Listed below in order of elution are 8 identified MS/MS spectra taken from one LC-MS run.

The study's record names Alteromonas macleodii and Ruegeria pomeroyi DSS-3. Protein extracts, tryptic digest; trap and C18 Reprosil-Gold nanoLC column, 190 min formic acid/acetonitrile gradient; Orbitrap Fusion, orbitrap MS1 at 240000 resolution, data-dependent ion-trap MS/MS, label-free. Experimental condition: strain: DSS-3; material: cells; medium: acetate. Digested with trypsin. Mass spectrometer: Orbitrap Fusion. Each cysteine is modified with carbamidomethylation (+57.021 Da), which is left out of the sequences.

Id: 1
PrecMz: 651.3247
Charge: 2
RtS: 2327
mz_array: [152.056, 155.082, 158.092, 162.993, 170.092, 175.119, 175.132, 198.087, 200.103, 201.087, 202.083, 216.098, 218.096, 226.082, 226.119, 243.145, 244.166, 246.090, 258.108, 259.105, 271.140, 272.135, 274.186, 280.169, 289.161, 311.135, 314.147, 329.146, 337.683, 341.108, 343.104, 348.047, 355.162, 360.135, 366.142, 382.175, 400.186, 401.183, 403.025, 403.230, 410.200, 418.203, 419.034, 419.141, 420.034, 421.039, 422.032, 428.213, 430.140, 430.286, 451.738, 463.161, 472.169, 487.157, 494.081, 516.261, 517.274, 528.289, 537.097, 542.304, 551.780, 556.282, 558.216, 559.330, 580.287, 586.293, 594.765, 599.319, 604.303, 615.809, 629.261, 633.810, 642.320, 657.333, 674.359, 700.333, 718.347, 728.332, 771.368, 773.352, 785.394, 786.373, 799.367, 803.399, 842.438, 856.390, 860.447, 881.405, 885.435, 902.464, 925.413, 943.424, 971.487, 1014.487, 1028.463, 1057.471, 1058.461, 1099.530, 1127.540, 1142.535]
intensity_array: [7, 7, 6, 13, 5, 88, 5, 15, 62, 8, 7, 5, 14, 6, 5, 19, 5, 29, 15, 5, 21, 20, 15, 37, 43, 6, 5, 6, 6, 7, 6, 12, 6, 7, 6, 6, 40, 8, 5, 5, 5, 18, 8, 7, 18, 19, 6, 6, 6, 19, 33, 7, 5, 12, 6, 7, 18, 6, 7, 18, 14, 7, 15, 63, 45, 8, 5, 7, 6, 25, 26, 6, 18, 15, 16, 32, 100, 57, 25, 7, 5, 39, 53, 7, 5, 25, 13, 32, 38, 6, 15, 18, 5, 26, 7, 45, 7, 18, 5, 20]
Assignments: 158.092 y(1)-17 | 175.119 y(1) | 200.103 b(3) | 243.145 a(4) | 258.108 int. GAE | 271.140 b(4) | 274.186 y(2) | 329.146 int. AGAE | 382.175 b(5)-18 | 400.186 b(5) | 430.286 y(3) | 451.738 y(7)^2+ | 516.261 y(8)^2+ | 542.304 y(4)-17 | 551.780 y(9)^2+ | 559.330 y(4) | 580.287 y(10)^2+ | 615.809 y(11)^2+ | 642.320 parent-18^2+ | 657.333 y(5)-17 | 674.359 y(5) | 785.394 y(6)-18 | 786.373 y(6)-17 | 803.399 y(6) | 885.435 y(7)-17 | 902.464 y(7) | 1014.487 y(8)-17 | 1028.463 b(10) | 1127.540 b(11) | 1142.535 y(10)-17
Peptide call: AAGAEVEDERVR (0.99)
PTMs: none
Molecular formula: C52H88N18O21
Intensity explained: 41%
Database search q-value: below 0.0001
Observed mass: 1300.635 Da
Stretches of unproven order: none

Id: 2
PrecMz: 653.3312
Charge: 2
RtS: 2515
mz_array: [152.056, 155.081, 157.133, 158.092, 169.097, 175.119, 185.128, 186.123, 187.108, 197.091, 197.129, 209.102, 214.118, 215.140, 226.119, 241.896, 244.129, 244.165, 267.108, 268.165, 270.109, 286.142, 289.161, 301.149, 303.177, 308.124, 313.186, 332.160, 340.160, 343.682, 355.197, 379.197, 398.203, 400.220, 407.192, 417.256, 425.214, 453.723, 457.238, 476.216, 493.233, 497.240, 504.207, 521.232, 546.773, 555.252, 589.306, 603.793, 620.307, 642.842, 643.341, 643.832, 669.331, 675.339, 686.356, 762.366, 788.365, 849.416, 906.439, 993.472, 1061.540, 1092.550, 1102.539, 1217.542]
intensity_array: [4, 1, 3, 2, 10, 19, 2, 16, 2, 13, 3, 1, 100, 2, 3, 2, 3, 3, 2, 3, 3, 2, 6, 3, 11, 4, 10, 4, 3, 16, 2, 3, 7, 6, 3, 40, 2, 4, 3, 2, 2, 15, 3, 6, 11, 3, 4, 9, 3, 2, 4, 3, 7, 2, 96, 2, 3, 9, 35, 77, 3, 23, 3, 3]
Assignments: 155.081 int. PG | 158.092 y(1)-17 | 169.097 int. VS-18 | 175.119 y(1) | 186.123 a(2) | 187.108 int. VS | 197.091 b(2)-17 | 214.118 b(2) | 244.129 int. DK | 270.109 int. PGD | 289.161 y(3) | 301.149 int. NVS | 308.124 int. SGY | 313.186 b(3) | 343.682 y(7)^2+ | 398.203 int. PGDK | 400.220 b(4) | 407.192 int. VSGY | 417.256 y(4) | 425.214 y(8)^2+ | 453.723 y(9)^2+ | 457.238 b(5) | 497.240 y(10)^2+ | 546.773 y(11)^2+ | 589.306 y(6) | 603.793 y(12)^2+ | 620.307 b(6) | 669.331 y(7)-17 | 686.356 y(7) | 849.416 y(8) | 906.439 y(9) | 993.472 y(10) | 1092.550 y(11)
Peptide call: VNVSGYPGDKGGR (0.99)
PTMs: none
Molecular formula: C55H88N18O19
Intensity explained: 85%
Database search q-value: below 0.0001
Observed mass: 1304.648 Da
Stretches of unproven order: G8-D9

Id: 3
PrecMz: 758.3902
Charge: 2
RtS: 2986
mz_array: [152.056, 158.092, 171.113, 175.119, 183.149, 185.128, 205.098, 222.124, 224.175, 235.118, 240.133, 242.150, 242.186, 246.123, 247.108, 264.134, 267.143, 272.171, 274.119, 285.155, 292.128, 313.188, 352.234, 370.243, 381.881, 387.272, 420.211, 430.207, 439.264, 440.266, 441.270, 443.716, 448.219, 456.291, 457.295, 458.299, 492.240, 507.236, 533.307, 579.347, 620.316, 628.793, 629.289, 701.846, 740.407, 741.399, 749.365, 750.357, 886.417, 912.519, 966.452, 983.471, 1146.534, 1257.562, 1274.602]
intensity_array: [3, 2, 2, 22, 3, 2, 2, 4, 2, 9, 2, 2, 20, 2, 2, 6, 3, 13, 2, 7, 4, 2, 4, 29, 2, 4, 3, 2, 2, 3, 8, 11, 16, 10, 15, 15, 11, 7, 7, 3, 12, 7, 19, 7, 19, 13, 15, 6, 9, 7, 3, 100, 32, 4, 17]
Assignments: 158.092 y(1)-17 | 175.119 y(1) | 224.175 b(2)-18 | 235.118 int. PH | 242.186 b(2) | 264.134 int. QY-28 | 292.128 int. QY | 352.234 b(3)-18 | 370.243 b(3) | 443.716 y(8)^2+ | 492.240 y(9)^2+ | 507.236 y(5) | 533.307 b(4) | 620.316 y(6) | 628.793 y(11)-18^2+ | 629.289 y(11)-17^2+ | 701.846 y(12)^2+ | 749.365 y(7) | 886.417 y(8) | 966.452 y(9)-17 | 983.471 y(9) | 1146.534 y(10) | 1257.562 y(11)-17 | 1274.602 y(11)
Peptide call: LKQYPHELSGGMR (0.99)
PTMs: none
Molecular formula: C66H106N20O19S
Intensity explained: 67%
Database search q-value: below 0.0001
Observed mass: 1514.766 Da
Stretches of unproven order: S9-M12

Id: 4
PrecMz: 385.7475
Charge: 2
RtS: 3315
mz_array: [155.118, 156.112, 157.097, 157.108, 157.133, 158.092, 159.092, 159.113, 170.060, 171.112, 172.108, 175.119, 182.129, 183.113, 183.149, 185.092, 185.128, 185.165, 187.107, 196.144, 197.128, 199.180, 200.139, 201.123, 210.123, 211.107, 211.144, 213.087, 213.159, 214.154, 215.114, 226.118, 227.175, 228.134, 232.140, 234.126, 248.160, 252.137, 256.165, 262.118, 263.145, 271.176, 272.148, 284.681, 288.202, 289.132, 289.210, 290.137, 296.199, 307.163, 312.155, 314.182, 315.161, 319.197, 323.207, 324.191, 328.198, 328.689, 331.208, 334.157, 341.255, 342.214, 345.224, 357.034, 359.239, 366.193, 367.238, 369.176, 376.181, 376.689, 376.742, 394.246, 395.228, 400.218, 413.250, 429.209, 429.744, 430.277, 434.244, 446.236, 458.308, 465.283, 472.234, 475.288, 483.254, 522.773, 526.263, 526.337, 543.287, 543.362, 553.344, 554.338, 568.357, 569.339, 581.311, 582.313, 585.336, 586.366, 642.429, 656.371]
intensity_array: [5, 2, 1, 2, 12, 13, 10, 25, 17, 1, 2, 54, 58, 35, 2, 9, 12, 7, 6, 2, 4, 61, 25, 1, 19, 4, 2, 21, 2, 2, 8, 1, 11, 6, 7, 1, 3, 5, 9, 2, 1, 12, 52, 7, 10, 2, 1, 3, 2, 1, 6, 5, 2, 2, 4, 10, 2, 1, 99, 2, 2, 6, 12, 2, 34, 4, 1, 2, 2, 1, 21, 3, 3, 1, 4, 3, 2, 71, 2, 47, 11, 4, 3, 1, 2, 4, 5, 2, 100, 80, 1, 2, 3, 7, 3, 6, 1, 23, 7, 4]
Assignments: 157.108 y(1)-18 | 158.092 y(1)-17 | 175.119 y(1) | 200.139 a(2) | 210.123 b(2)-18 | 211.107 b(2)-17 | 228.134 b(2) | 256.165 int. LAA | 271.176 y(2)-17 | 288.202 y(2) | 323.207 b(3)-18 | 324.191 b(3)-17 | 342.214 y(3)-17 | 359.239 y(3) | 376.742 parent-18^2+ | 394.246 b(4)-18 | 395.228 b(4)-17 | 413.250 y(4)-17 | 430.277 y(4) | 465.283 b(5)-18 | 526.337 y(5)-17 | 543.362 y(5) | 642.429 y(6)
Peptide call: QVLAAIR (0.98)
PTMs: none
Molecular formula: C34H63N11O9
Intensity explained: 34%
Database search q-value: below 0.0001
Observed mass: 769.480 Da
Stretches of unproven order: none
Likely also present: ILPDVGR, charge 2, m/z 385.23; its peaks: 227.175 b(2) | 232.140 y(2) | 331.208 y(3) | 446.236 y(4) | 543.287 y(5) | 656.371 y(6)

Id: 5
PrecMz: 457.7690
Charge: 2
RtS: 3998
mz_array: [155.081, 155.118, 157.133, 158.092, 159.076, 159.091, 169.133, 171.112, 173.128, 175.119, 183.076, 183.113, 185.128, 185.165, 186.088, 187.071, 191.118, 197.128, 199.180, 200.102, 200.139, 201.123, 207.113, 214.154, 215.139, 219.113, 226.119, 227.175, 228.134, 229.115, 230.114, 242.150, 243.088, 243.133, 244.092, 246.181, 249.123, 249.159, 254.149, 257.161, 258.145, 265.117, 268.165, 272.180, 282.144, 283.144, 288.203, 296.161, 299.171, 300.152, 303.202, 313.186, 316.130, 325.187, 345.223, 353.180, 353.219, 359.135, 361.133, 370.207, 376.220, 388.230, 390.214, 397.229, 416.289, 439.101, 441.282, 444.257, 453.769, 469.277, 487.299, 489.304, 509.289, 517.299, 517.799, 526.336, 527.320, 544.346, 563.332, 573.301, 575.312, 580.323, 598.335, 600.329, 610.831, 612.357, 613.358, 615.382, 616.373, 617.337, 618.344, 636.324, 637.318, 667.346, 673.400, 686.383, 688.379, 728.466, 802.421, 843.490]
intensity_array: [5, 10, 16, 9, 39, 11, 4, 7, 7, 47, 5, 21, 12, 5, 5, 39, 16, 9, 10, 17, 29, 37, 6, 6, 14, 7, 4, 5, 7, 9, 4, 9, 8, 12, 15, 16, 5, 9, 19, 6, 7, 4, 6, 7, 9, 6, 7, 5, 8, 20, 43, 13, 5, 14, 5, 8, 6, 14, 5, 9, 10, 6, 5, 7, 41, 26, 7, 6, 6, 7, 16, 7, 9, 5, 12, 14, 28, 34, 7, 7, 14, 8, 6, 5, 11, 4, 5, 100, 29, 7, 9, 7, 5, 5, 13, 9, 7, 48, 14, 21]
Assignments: 159.076 a(2) | 187.071 b(2) | 246.181 y(2) | 282.144 b(3)-18 | 299.171 int. QLG | 300.152 b(3) | 303.202 y(3) | 313.186 int. LAQ | 353.180 b(4)-18 | 370.207 int. AQLG | 416.289 y(4) | 527.320 y(5)-17 | 544.346 y(5) | 615.382 y(6) | 728.466 y(7) | 843.490 y(8)
Peptide call: ADLAQLGVK (0.99)
PTMs: none
Molecular formula: C40H71N11O13
Intensity explained: 36%
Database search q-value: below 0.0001
Observed mass: 913.523 Da
Stretches of unproven order: V8-K9

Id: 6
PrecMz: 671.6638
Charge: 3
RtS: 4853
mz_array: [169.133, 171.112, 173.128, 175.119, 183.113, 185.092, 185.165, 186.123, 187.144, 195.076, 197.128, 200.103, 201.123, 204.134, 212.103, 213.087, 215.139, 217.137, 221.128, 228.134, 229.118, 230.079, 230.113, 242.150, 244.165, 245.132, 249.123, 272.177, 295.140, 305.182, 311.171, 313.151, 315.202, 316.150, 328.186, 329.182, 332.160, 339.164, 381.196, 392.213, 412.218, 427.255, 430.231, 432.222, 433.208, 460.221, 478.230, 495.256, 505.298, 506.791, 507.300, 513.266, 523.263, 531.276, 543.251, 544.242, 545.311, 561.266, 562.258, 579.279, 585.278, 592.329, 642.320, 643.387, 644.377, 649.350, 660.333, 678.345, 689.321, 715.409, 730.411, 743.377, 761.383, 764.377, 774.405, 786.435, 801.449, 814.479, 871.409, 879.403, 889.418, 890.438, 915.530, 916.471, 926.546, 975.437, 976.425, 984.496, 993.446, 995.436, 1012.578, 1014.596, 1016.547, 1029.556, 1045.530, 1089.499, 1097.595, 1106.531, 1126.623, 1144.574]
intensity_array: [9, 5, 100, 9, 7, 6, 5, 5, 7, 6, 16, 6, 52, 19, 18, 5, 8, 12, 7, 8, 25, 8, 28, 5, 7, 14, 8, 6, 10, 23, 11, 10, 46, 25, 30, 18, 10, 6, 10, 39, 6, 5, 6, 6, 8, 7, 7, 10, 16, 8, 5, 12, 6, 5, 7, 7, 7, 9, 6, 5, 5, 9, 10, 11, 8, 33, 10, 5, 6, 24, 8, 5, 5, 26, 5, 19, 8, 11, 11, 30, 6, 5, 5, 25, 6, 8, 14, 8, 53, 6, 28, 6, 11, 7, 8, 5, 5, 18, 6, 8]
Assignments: 173.128 a(2) | 183.113 b(2)-18 | 186.123 y(2)-18 | 201.123 b(2) | 204.134 y(2) | 212.103 int. QT-18 | 221.128 int. TF-28 | 228.134 int. VQ | 230.079 int. ND | 230.113 int. QT | 242.150 int. QI | 249.123 int. TF | 305.182 y(3) | 311.171 b(3)-18 | 329.182 b(3) | 392.213 y(4) | 412.218 b(4)-18 | 430.231 b(4) | 478.230 int. QTTF | 505.298 y(5) | 513.266 b(5)-18 | 531.276 b(5) | 592.329 y(6) | 649.350 y(7) | 660.333 b(6)-18 | 678.345 b(6) | 761.383 b(7)-18 | 764.377 y(8) | 879.403 y(9) | 975.437 y(10)-18 | 976.425 y(10)-17 | 993.446 y(10) | 1089.499 y(11)-17 | 1106.531 y(11)
Peptide call: TVQTTFTQINDDGSLSTGK (0.99)
PTMs: none
Molecular formula: C84H137N23O34
Intensity explained: 49%
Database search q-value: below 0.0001
Observed mass: 2011.970 Da
Stretches of unproven order: T1-V2, T7-Q8, G18-K19
Likely also present: LTNPTVAVLQER, charge 2, m/z 670.88; its peaks: 175.119 y(1) | 215.139 b(2) | 432.222 y(3) | 715.409 y(6) | 814.479 y(7) | 915.530 y(8) | 1012.578 y(9) | 1126.623 y(10)

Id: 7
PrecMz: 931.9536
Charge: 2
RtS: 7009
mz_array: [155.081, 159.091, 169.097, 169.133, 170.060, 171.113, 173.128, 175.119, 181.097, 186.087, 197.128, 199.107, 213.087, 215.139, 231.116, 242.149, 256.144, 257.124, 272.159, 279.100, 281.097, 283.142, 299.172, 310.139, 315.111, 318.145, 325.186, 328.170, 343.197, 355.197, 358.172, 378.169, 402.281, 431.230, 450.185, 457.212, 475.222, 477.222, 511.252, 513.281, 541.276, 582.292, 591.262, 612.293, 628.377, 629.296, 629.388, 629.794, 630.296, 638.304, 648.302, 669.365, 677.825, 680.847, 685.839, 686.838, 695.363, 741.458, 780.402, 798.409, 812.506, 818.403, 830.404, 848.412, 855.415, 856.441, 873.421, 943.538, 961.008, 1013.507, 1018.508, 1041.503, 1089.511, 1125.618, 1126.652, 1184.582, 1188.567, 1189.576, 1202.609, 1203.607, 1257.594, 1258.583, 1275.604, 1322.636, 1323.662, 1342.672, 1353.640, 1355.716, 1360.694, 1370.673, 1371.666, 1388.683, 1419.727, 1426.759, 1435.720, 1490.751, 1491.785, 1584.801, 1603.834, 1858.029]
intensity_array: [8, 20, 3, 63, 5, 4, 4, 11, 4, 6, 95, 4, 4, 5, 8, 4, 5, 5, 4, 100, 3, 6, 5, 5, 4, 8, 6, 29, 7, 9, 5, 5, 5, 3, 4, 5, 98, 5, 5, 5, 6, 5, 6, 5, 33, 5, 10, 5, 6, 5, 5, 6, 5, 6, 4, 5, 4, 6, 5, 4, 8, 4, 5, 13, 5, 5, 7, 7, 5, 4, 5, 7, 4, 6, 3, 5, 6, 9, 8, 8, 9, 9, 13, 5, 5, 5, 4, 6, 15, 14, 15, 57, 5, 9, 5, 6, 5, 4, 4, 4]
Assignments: 159.091 W immonium | 169.133 int. PV-28 | 171.113 int. GI | 197.128 int. PV | 231.116 int. VM | 256.144 a(2) | 279.100 y(2) | 328.170 int. PVM | 355.197 int. PSGI | 378.169 y(3) | 457.212 y(4)-18 | 475.222 y(4) | 513.281 a(5) | 541.276 b(5) | 629.296 b(12)-18^2+ | 629.794 b(12)-17^2+ | 630.296 b(12)-17^2+ 13C | 638.304 b(12)^2+ | 669.365 b(6) | 685.839 b(13)-18^2+ | 780.402 b(7)-18 | 798.409 b(7) | 830.404 y(16)-17^2+ | 1013.507 a(10) | 1041.503 b(10) | 1188.567 b(11) | 1189.576 b(11) 13C | 1257.594 b(12)-18 | 1258.583 b(12)-17 | 1275.604 b(12) | 1322.636 y(12) | 1360.694 a(13) | 1370.673 b(13)-18 | 1371.666 b(13)-17 | 1388.683 b(13) | 1435.720 y(13) | 1584.801 b(15)
Peptide call: WPSGIKEGGEFSIPVME (0.99)
PTMs: none
Molecular formula: C85H127N19O26S
Intensity explained: 64%
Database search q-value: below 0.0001
Observed mass: 1861.893 Da
Stretches of unproven order: W1-G4, G8-E10, M16-E17
Likely also present: AGITANAICPGYIATEM[Oxidation]VMAIPEKVR, charge 3, m/z 931.47; its peaks: 175.119 y(1) | 242.149 b(3) | 343.197 b(4) | 402.281 y(3) | 628.377 y(5) | 741.458 y(6) | 943.538 y(8) | 1419.727 y(12)

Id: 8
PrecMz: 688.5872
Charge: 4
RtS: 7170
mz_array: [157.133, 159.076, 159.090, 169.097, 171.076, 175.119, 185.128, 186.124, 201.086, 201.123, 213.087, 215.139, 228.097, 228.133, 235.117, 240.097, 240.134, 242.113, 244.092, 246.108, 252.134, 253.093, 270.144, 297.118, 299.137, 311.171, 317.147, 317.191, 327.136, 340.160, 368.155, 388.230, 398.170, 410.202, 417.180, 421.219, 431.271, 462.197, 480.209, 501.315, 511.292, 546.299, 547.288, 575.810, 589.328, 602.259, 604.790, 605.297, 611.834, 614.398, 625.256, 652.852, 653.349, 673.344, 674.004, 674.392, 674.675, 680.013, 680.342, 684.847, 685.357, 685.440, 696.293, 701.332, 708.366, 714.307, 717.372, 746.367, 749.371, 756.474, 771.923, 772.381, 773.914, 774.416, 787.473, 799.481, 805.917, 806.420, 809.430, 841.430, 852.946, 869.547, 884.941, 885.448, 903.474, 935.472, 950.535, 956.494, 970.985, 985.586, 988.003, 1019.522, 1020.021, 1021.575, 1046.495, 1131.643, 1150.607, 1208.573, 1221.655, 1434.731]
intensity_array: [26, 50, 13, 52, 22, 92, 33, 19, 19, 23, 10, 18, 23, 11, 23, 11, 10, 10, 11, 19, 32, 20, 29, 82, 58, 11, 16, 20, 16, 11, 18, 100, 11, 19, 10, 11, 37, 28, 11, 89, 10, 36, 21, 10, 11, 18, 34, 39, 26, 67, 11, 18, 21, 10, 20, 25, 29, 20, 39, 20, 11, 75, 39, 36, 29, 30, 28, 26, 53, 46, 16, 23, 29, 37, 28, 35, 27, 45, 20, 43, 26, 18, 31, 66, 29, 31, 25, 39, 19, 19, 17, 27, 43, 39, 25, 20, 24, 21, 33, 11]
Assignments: 159.076 b(2) | 175.119 y(1) | 228.097 b(3)-18 | 240.134 int. APA | 246.108 b(3) | 252.134 int. PAT-18 | 270.144 int. PAT | 299.137 b(4)-18 | 317.147 b(4) | 398.170 int. AYY | 431.271 y(3) | 462.197 b(5)-18 | 480.209 b(5) | 511.292 y(8)^2+ | 546.299 y(4) | 575.810 y(9)^2+ | 625.256 b(6)-18 | 652.852 y(11)-64^2+ | 653.349 y(11)-64^2+ 13C | 674.392 y(5) | 680.013 y(18)^3+ | 680.342 y(18)^3+ 13C | 684.847 y(11)^2+ | 696.293 b(7)-18 | 714.307 b(7) | 717.372 y(12)-64^2+ | 749.371 y(12)^2+ | 773.914 y(13)-64^2+ | 774.416 y(13)-64^2+ 13C | 787.473 y(6) | 805.917 y(13)^2+ | 806.420 y(13)^2+ 13C | 809.430 y(14)-64^2+ | 841.430 y(14)^2+ | 852.946 y(15)-64^2+ | 884.941 y(15)^2+ | 903.474 y(16)-64^2+ | 935.472 y(16)^2+ | 950.535 y(7) | 970.985 y(17)^2+ | 1019.522 y(18)^2+ | 1020.021 y(18)^2+ 13C | 1021.575 y(8) | 1150.607 y(9) | 1221.655 y(10)
Peptide call: TGSAYYAPATSAIEM[Oxidation]AEAYLKDQKR (0.99)
PTMs: oxidation on M15
Molecular formula: C120H187N31O41S
Intensity explained: 47%
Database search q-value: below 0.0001
Observed mass: 2750.320 Da
Stretches of unproven order: T1-G2, Y6-A7, Q23-K24